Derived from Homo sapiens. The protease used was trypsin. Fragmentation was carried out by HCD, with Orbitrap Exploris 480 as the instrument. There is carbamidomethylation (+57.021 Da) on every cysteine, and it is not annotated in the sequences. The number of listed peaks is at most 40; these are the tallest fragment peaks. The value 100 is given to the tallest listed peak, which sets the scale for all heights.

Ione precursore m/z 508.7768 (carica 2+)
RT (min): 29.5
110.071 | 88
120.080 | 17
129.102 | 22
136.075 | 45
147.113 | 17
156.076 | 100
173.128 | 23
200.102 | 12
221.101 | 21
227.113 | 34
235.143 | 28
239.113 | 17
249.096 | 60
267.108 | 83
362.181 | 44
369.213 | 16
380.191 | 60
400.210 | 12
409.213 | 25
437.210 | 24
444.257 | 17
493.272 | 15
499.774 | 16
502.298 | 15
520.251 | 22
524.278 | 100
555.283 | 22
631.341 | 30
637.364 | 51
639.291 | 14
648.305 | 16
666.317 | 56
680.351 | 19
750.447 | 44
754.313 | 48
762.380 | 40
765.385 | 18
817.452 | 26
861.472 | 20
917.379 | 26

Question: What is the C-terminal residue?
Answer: Residue: histidine (H).

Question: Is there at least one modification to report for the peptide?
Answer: No, none.

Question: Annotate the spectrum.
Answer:
- 156.076: y1
- 524.278: y5
- 110.071: imm(H)
- 267.108: b2
- 380.191: b3
- 249.096: b2-H2O
- 637.364: y6
- 750.447: y7
- 362.181: b3-H2O
- 227.113: y2
- 409.213: y4-H2O
- 861.472: b8
- 444.257: y8++
- 239.113: a2
- 499.774: parent-H2O++
- 369.213: int PSLA
- 493.272: b4

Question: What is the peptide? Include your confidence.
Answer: EHILPSLAH
How sure: secure, 99%

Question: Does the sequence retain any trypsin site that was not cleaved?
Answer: Zero.

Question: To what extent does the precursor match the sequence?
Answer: We calculate m/z 508.7798, so the error is -5.9 ppm.